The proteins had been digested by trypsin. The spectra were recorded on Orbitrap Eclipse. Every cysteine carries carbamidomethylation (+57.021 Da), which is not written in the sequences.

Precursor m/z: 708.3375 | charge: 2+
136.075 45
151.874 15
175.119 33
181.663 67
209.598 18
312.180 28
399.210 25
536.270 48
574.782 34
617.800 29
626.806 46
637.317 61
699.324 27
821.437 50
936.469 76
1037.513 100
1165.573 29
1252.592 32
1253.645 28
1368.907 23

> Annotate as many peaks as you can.
1037.513 (y9), 936.469 (y8), 637.317 (y5), 821.437 (y7), 536.270 (y4), 626.806 (y11²⁺), 136.075 (imm(Y)), 574.782 (y10-NH3²⁺), 175.119 (y1), 617.800 (y11-H2O²⁺), 1165.573 (y10), 312.180 (y2), 399.210 (y3)

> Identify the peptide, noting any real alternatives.
YSQTDLATHSHR (confidence 0.99)